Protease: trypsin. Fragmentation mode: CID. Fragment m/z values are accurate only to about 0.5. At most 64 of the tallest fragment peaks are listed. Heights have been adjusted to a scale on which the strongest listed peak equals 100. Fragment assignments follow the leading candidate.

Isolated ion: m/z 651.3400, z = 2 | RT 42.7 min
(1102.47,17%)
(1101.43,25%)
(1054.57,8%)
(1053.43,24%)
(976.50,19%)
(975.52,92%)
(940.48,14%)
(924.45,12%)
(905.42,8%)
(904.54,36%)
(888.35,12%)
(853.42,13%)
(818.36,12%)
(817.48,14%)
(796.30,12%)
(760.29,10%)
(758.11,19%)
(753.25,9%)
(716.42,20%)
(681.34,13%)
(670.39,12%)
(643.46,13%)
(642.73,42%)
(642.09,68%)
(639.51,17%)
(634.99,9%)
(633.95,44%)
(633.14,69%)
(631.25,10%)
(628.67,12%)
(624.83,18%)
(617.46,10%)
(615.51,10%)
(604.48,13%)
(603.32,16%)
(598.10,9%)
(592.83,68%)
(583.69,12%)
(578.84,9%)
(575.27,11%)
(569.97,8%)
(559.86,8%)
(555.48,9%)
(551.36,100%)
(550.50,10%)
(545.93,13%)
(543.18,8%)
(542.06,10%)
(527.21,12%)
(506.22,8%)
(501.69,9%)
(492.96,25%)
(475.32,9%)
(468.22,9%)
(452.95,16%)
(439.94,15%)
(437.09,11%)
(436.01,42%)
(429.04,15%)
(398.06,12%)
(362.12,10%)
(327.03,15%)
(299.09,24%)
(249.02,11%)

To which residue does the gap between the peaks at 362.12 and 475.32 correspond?
The spacing of 113.20 matches leucine or isoleucine (L/I), whose residue mass is 113.08.

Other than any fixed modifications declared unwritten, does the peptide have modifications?
No, none.

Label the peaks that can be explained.
299.09 is a2+ | 327.03 is b2+ | 362.12 is y4+ | 398.06 is b3+ | 452.95 is y9++ | 475.32 is y5+ | 569.97 is y11++ | 603.32 is y6+ | 642.09 is parent-H2O++ | 681.34 is b6-H2O+ | 716.42 is y7+ | 817.48 is y8+ | 904.54 is y9+ | 905.42 is y9+ 13C | 940.48 is b8+ | 975.52 is y10+ | 976.50 is y10+ 13C

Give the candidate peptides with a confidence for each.
YYASTIQLTGGK 0.99